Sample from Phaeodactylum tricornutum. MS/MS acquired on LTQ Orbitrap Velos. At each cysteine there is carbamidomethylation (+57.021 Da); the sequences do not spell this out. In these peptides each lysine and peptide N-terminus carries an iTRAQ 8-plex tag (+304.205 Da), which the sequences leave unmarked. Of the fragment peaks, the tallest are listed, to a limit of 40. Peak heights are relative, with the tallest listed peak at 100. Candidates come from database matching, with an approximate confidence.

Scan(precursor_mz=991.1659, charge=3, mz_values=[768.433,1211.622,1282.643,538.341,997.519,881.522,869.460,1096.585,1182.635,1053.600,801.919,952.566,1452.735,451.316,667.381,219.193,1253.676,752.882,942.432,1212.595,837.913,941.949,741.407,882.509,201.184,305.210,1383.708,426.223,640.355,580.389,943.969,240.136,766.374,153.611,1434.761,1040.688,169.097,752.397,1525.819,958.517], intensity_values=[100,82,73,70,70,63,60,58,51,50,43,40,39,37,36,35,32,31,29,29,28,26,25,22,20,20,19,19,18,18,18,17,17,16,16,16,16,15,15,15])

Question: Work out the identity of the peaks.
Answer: y1 = 451.32 | y2 = 538.34 | y3 = 667.38 | y4 = 768.43 | y5 = 881.52 | y6 = 952.57 | y7 = 1053.60 | y8 = 1182.64 | y9 = 1253.68 | b3 = 640.36 | b4 = 741.41 | b5 = 869.46 | b6 = 997.52 | b7 = 1096.59 | b8 = 1211.62 | b9 = 1282.64 | b10 = 1383.71 | b11-H3PO4 = 1452.74 | precursor-H3PO4³⁺ = 958.52 | int. PA = 169.10 | int. PAA = 240.14 | whole tag = 305.21

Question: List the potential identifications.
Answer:
* TSFTQQVDATS(ph)PAAETALTESK (95%)

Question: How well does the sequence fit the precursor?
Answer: Taking 991.1634 as the calculated m/z, the error equals +2.5 ppm.

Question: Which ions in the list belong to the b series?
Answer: b3, b4, b5, b6, b7, b8, b9 and b10.

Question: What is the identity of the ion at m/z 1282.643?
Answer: Identity of m/z 1282.643: b9 - the first 9 residues (TSFTQQVDA), charge 1+.